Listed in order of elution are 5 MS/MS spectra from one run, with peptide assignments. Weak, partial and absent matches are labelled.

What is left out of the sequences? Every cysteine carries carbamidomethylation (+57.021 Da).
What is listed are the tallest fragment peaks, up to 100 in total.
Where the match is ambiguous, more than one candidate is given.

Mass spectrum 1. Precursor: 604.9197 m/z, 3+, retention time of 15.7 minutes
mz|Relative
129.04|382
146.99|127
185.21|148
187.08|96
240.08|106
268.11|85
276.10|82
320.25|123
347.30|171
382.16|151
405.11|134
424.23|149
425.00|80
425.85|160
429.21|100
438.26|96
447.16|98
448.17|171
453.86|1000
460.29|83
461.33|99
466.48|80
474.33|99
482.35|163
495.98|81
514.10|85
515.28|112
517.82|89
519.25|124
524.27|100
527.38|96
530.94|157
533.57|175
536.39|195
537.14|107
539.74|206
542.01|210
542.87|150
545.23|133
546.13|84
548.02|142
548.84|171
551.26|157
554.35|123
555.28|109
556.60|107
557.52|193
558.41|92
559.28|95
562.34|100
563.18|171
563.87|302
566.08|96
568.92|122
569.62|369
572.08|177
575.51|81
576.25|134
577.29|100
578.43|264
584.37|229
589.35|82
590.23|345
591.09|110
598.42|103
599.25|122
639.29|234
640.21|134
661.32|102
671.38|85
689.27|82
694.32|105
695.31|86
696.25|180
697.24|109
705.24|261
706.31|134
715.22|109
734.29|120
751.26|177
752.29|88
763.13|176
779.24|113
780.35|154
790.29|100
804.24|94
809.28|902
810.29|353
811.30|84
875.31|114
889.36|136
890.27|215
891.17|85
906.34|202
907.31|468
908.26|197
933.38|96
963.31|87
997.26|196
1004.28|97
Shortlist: {"WIM[+15.9949]MEAEGEWEEEK": "85%", "WIMM[+15.9949]EAEGEWEEEK": "5%"}
Interpreted peaks for the first candidate: y7++ at 453.86, b7 at 907.31, y1-H2O at 129.04, y7 at 906.34, b7 13C at 908.26, y3 at 405.11, y1 at 146.99, b3-H2O at 429.21, b3 at 447.16, b5-H2O at 689.27, y2 at 276.10

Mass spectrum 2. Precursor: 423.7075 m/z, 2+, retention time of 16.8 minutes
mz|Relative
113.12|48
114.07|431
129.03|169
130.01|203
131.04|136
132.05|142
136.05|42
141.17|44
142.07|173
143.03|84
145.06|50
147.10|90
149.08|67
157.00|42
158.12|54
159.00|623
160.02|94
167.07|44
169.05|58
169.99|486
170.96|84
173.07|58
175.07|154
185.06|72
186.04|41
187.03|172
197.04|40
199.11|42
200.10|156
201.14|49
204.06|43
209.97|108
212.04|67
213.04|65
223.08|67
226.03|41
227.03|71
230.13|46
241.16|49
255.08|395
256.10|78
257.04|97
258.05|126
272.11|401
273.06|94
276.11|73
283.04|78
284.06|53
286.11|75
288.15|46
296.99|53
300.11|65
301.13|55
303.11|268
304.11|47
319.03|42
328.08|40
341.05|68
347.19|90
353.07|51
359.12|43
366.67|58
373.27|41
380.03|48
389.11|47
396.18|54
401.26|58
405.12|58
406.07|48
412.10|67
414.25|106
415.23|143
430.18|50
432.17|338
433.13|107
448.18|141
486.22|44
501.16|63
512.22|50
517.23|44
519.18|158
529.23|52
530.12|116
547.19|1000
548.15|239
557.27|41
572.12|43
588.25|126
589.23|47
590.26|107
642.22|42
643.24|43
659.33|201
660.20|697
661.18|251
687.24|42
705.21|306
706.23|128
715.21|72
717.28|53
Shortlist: {"EGNNKER": "90%"}
Interpreted peaks: y5 at 660.20, a2 at 159.00, b5++ at 272.11, y3 at 432.17, y5 13C at 661.18, b2 at 187.03, y1 at 175.07, y3 13C at 433.13, y3-H2O at 414.25, b3-H2O at 283.04, y2-H2O at 286.11, b2-H2O at 169.05, y6 at 717.28, y4-NH3 at 529.23, y5-NH3 at 643.24

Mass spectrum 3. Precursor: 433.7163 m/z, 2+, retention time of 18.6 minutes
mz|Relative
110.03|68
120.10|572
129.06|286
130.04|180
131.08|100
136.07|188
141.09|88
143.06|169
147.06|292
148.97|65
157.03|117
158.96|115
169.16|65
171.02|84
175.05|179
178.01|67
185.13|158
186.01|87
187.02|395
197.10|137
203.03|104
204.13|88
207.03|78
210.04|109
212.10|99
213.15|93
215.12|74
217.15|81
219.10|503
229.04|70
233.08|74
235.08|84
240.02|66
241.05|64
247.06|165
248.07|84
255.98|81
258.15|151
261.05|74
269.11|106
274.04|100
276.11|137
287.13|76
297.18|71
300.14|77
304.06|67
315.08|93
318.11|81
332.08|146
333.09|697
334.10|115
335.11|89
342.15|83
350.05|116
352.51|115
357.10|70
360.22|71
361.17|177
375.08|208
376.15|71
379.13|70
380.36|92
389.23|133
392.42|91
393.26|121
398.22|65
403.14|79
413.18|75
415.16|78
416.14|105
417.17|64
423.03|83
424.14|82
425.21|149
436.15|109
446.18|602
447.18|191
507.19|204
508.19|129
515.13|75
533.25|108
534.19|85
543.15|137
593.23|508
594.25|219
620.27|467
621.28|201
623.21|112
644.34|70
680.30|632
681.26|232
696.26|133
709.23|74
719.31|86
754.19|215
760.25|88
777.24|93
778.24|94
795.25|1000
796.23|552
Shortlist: {"[+42.0106]-GSFLSGEK": "99%"}
Interpreted peaks: y3 at 333.09, y6 at 680.30, imm F at 120.10, b2 at 187.02, y1 at 147.06, y1-H2O at 129.06, y6 13C at 681.26, y2-H2O or y5-H2O++ at 258.15, y2 at 276.11, b3 at 334.10, a2 at 158.96, y5 at 533.25, y3-H2O at 315.08, y4-NH3 at 403.14, b2-H2O at 169.16

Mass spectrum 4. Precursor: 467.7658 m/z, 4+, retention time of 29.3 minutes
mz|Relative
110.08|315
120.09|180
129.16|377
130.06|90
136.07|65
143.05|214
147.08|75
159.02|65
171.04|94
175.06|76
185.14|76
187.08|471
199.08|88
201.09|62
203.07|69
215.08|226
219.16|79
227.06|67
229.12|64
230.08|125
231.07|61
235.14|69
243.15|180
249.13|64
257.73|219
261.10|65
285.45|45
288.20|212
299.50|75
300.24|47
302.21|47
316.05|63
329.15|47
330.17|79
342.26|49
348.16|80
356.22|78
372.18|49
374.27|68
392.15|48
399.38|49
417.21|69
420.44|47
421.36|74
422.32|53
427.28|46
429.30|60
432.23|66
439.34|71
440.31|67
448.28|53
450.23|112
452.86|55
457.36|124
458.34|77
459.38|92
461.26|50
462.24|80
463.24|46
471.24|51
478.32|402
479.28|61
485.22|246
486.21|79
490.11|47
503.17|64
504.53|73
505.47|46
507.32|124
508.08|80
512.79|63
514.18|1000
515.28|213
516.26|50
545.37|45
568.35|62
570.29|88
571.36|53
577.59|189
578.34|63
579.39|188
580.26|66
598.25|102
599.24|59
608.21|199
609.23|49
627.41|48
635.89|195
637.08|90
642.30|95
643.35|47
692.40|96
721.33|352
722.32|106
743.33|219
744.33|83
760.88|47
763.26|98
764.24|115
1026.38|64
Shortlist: {"HPLHLLEDAVTKPELR": "90%"}
Interpreted peaks: y4 at 514.18, b8++ at 478.32, imm H at 110.08, b4 at 485.22, y6 at 743.33, y4++ at 257.73, y4 13C at 515.28, y2 at 288.20, y11++ at 635.89, y10++ at 579.39, b4++ at 243.15, y8++ at 457.36, b5 at 598.25, y12++ at 692.40, y5 at 642.30, a5 or y10-H2O++ at 570.29, y6 13C at 744.33, b3 at 348.16, b3-H2O at 330.17, b4 13C at 486.21, y1 at 175.06, b2 at 235.14, y3 at 417.21, b9 at 1026.38, y13++ at 760.88, y5 13C at 643.35

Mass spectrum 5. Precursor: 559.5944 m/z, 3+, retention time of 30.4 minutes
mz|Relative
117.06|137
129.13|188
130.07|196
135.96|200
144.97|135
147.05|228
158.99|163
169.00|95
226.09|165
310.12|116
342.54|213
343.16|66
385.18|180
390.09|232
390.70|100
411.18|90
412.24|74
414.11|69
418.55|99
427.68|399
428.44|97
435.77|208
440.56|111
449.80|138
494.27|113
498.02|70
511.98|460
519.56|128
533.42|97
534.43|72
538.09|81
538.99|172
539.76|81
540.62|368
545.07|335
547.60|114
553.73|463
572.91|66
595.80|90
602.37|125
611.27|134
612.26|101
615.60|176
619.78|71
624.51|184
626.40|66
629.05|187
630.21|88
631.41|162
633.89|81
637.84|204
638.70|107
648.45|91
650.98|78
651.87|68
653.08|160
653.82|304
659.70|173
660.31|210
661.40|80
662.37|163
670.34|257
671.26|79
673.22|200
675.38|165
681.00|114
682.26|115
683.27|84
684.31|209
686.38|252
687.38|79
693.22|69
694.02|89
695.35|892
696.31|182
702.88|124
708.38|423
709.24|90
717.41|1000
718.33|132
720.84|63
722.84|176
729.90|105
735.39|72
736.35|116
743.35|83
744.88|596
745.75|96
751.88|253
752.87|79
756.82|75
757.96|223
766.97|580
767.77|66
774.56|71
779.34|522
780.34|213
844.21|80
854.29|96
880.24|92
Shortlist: not identified

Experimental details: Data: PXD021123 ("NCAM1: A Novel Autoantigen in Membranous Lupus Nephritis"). This sample is of Homo sapiens origin. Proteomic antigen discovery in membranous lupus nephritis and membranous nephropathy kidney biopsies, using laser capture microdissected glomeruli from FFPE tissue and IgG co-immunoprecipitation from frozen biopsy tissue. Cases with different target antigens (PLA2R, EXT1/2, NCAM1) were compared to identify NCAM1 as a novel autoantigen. Sample conditions: material: frozen kidney biopsy tissue; extract: IgG co-immunoprecipitation (protein G beads). Proteins were proteolysed with trypsin. Spectra were acquired on Orbitrap Fusion Lumos. The fragment scans are low resolution (about ±0.5 m/z).